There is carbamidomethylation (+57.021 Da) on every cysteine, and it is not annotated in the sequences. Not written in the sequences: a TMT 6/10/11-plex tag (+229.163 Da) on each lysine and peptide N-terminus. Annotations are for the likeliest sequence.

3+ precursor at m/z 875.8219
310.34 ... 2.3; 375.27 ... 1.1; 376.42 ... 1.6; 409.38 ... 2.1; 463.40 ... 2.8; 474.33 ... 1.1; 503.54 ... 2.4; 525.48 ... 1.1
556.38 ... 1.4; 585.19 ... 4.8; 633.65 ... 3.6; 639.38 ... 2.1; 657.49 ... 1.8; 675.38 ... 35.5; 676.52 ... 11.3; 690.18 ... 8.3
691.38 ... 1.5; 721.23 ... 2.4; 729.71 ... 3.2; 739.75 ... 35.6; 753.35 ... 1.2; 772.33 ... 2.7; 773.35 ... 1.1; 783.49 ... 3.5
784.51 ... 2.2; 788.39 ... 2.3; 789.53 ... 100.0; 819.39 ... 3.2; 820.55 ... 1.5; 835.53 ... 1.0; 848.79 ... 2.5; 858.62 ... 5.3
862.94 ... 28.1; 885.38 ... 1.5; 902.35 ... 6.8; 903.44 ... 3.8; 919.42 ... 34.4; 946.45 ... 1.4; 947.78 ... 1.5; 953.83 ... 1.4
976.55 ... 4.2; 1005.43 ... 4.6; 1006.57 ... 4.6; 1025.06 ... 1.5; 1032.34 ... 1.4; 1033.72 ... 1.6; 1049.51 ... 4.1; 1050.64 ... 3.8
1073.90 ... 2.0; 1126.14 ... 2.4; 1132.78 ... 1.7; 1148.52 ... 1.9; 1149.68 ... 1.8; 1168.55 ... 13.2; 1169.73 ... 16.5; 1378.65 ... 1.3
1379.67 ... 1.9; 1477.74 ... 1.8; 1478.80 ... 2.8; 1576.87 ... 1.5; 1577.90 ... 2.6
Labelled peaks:
- 463.40: y(2)
- 675.38: y(4)
- 676.52: y(4) M+1
- 690.18: b(9)^2+
- 739.75: b(10)^2+
- 772.33: y(5)-NH3
- 773.35: y(5)-NH3 M+1
- 819.39: b(5)
- 820.55: b(5) M+1
- 862.94: b(12)^2+
- 902.35: y(6)
- 903.44: y(6) M+1
- 919.42: b(13)^2+
- 1005.43: b(6)
- 1049.51: y(7)
- 1168.55: b(7)
- 1378.65: b(9)
- 1477.74: b(10)
- 1576.87: b(11)
Putative IDs:
  LNYAQWYPIVVFLNPDSK	99%
PTMs: only the fixed ones | Monoisotopic mass: 2624.4408 Da | Bond coverage: 10 of 17 | From protein: Tight junction protein 1 (TJP1, Q07157) | Protein positions: 716-733 | Neutral mass: 2624.444 Da | Order taken from the database: L1-Q5, P8-I9, P15-D16, S17-K18

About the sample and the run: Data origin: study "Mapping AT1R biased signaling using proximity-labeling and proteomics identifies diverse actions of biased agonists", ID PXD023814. Species of origin: Homo sapiens. The sample was digested using trypsin. Peptides were fragmented with CID. Expect fragment mass errors of up to 0.5 m/z.